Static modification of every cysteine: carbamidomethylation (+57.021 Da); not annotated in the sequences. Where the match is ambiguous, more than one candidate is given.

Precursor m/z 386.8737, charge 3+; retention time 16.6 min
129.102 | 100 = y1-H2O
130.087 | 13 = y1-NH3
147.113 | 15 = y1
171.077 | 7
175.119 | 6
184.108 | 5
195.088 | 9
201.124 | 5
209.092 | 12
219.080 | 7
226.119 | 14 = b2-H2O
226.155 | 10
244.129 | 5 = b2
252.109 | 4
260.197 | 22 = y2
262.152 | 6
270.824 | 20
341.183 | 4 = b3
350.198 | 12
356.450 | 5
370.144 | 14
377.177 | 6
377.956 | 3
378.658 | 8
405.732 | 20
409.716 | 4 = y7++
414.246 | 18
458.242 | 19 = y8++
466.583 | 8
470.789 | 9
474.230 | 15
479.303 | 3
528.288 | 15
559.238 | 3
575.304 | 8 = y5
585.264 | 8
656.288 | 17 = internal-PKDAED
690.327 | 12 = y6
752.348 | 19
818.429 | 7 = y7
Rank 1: DKPKDAEDLK
Match confidence: 99%
Lower-ranked matches: none
Elemental formula: C49H83N13O19
Monoisotopic mass: 1157.5928 Da
Precursor mass error: +5.6 ppm
Explained intensity: 48%
Backbone bonds with an ion: 6 of 9
Protein match: La-related protein 1-like (LOC113508673, A0A7E5X2W4)
Measured neutral mass: 1157.599 Da

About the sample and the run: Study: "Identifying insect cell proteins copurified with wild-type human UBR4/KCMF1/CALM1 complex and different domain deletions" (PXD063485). The origin of the sample is Trichoplusia ni. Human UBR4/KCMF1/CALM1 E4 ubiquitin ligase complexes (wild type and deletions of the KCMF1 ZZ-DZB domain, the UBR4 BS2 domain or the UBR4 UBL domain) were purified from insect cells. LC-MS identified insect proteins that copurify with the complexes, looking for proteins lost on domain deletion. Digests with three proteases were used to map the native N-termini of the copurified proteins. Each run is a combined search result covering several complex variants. Recorded for this sample: strain: High Five cells; material: purified recombinant human UBR4/KCMF1/CALM1 complex with copurified insect proteins; extract: HisTrap affinity and size-exclusion purification. Proteins were digested with Asp-N. Spectra were recorded on Orbitrap Exploris 480 using HCD fragmentation.